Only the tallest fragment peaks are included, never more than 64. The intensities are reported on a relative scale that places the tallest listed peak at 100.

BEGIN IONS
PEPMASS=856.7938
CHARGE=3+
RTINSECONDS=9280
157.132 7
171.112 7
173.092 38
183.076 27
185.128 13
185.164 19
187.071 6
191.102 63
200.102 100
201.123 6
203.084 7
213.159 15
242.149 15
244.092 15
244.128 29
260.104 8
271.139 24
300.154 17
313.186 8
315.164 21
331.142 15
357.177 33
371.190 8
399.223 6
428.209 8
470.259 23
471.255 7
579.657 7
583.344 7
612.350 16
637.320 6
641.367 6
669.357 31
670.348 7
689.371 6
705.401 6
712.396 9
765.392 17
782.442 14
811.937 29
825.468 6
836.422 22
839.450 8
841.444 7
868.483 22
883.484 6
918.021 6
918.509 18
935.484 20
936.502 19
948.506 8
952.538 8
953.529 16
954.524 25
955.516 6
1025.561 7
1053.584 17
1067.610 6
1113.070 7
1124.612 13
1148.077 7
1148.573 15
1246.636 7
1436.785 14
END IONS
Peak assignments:
191.102: y2 +TA
200.102: b2 +AQ
313.186: b3 +L
428.209: b4 +D
669.357: b6 +QL
782.442: b7 +L
839.450: b8 +G
952.538: b9 +L
1436.785: b14
811.937: b16++ +GE
868.483: b17++ +L
918.021: b18++ +V
953.529: b19++ +A
173.092: y2-H2O
244.128: y3-H2O
315.164: y4-H2O
183.076: b2-NH3
157.132: internal LA-CO
171.112: internal LG
185.128: internal LA
185.164: internal LV-CO
187.071: internal GE
203.084: internal MA
213.159: internal LV
242.149: internal QL
244.092: internal DQ
260.104: internal QM
271.139: internal AAQ
300.154: internal GEL
331.142: internal AQM
357.177: internal QLD
371.190: internal GLAE
399.223: internal VGEL
470.259: internal LDQL
Sequence: AQLDQLLGLAEKGVGELVAAQMAATA [0.99]
Theoretical neutral mass: 2567.3629 Da
Mass error: -1.3 ppm
Backbone bonds with an ion: 13 of 25
Protein match: Ribonuclease PH (rph, Q5LWF6)
Neutral mass: 2567.360 Da
Residues the ladder does not order: A1-Q2, Q5-L6, A10-V14, G15-E16, A20-A24, T25-A26

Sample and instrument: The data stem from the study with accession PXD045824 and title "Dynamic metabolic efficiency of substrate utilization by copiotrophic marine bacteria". The study's record names Alteromonas macleodii and Ruegeria pomeroyi DSS-3. The sample: strain: DSS-3; material: cells; medium: glucose + acetate. Cleaved with trypsin. The instrument was Orbitrap Fusion.